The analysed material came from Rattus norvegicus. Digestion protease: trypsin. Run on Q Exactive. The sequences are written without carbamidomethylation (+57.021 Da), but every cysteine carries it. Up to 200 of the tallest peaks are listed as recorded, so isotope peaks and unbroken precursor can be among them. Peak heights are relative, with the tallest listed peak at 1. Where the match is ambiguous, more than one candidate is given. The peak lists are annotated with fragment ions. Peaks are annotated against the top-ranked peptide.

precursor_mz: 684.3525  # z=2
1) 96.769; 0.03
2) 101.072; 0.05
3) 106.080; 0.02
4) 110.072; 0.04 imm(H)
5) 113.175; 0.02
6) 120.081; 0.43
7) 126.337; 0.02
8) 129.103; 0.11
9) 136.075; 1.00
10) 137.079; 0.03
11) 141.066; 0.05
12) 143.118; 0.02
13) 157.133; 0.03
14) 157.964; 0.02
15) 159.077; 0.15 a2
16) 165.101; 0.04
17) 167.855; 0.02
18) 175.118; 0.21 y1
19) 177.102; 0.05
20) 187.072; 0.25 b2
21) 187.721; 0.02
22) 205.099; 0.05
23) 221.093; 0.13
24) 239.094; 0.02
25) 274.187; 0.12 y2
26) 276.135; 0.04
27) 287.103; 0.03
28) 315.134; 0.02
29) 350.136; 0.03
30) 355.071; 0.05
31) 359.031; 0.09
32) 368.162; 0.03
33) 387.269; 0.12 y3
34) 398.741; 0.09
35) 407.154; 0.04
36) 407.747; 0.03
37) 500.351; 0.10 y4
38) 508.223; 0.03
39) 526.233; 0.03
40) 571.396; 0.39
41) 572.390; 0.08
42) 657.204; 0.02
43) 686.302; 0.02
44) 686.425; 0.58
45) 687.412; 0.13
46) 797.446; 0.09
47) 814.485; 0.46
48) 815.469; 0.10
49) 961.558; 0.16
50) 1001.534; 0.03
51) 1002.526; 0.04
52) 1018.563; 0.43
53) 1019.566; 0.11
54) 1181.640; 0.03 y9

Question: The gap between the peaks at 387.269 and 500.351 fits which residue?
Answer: Here the gap is 113.082, a match for leucine or isoleucine (L/I) with its residue mass of 113.084.

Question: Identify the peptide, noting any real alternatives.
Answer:
- ADPTHWCLLVR [very likely]

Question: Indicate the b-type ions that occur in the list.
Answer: b2.